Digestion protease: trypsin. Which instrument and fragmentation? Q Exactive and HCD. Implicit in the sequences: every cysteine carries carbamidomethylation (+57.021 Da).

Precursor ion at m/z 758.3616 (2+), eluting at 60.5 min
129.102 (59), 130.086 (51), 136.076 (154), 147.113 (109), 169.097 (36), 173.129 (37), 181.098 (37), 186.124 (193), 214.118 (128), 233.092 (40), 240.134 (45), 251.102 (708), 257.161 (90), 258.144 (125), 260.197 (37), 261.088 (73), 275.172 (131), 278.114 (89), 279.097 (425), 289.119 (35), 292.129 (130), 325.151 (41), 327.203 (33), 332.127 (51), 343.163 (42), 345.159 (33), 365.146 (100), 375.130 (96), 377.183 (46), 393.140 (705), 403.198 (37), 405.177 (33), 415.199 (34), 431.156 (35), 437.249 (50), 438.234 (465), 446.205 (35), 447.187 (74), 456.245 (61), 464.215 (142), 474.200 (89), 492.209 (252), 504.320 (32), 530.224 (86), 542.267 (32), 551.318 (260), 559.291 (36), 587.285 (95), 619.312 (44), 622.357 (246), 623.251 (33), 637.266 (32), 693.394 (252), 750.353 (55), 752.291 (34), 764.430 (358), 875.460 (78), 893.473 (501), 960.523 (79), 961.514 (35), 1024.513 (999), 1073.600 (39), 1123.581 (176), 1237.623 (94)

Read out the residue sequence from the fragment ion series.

The precursor is at m/z 758.3616, its charge is 2+, and its neutral mass is 1514.709 Da.

The y series goes from the C-terminus, and its starting value is water plus a proton (19.018):
y1 147.113: +128.095 = K
y2 275.172: +128.059 = Q
y3 438.234: +163.062 = Y
y4 551.318: +113.084 = L/I
y5 622.357: +71.039 = A
y6 693.394: +71.037 = A
y7 764.430: +71.036 = A
y8 893.473: +129.043 = E
y9 1024.513: +131.040 = M
y10 1123.581: +99.068 = V
y11 1237.623: +114.042 = N
The whole peptide (MH+) lies 278.09 above the last y ion, matching a gap, perhaps D + Y, or F + M, or M + M(+15.99)

b series, N-terminal residue first, counted from a proton (1.007):
b2 279.097: +278.090 = a gap, perhaps D + Y, or F + M, or M + M(+15.99)
b3 393.140: +114.043 = N
b4 492.209: +99.069 = V
b5 623.251: +131.042 = M
b6 752.291: +129.040 = E

Putting the steps together: [278.090]NVMEAAALYQK. This is not a full sequence. Leu and Ile weigh the same, so both are written L.

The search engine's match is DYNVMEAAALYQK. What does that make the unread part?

DY weighs 278.090, for the gap of 278.090.
The whole peptide comes to 1514.708 Da, against 1514.709 measured.

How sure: 99%
Fragment assignments: y1-H2O = 129.10 | y1-NH3 = 130.09 | imm(Y) = 136.08 | y1 = 147.11 | internal-NV-CO = 186.12 | internal-NV = 214.12 | a2 = 251.10 | y2-H2O = 257.16 | y2-NH3 = 258.14 | b2-H2O = 261.09 | y2 = 275.17 | internal-YN = 278.11 | b2 = 279.10 | internal-YQ = 292.13 | internal-AAAL = 327.20 | internal-MEA = 332.13 | internal-EAAA = 343.16 | internal-NVM = 345.16 | a3 = 365.15 | b3-H2O = 375.13 | internal-YNV = 377.18 | b3 = 393.14 | y3 = 438.23 | a4 = 464.22 | b4-H2O = 474.20 | b4 = 492.21 | y4 = 551.32 | y11^2+ = 619.31 | y5 = 622.36 | b5 = 623.25 | y6 = 693.39 | b6 = 752.29 | y7 = 764.43 | y8-H2O = 875.46 | y8 = 893.47 | y9 = 1024.51 | y10 = 1123.58 | y11 = 1237.62